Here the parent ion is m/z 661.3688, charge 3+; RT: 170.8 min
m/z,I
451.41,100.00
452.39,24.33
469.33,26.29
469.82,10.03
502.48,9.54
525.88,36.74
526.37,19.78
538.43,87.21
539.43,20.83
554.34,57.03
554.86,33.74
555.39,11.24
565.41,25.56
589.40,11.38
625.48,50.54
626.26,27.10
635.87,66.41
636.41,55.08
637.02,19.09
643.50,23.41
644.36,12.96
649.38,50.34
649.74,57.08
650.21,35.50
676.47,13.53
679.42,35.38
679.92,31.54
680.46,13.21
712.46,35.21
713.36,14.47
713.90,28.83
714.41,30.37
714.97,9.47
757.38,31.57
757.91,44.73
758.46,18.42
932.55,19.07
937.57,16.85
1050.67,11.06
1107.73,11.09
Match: [+304.2071]-FLPGM[+15.9949]AIGYSSSK[+304.2071]
How sure: 98%
Elemental formula: C78[13C]14H146N16[15N]4O25S
Mass error: +0.3 ppm
Taxon: Homo sapiens
Precursor neutral mass: 1981.085 Da
Annotation: y1 (451.41), y2 (538.43), b9^2+ (635.87), b8^2+ (554.34), y3 (625.48), b7^2+ (525.88), b10^2+ (679.42), y4 (712.46), b11-H2O^2+ (713.90), b6^2+ (469.33), b2 (565.41), y2 M+1 (539.43), y6 (932.55), b6 (937.57), y4 M+1 (713.36), b8 (1107.73), b7 (1050.67)

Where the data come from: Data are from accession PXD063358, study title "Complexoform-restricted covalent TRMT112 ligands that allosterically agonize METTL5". Organism of origin: Homo sapiens. Sample conditions: strain: Ramos; material: cells; extract: streptavidin enrichment of probe-labelled proteins (protein-directed ABPP); method: TMT multiplex, MS3, Orbitrap; multiplexed conditions: DMSO or competitors FWG-1A, FWG-1B, FWG-2A, FWG-2B (50 µM, 3 h) followed by alkyne probes FWG-3A, FWG-3B, FWG-4A, FWG-4B (10 µM, 1 h); fraction: 02. Enzymatic digestion was performed using trypsin. MS/MS fragmentation: CID. Fragment masses are of low resolution, good to about 0.5 m/z.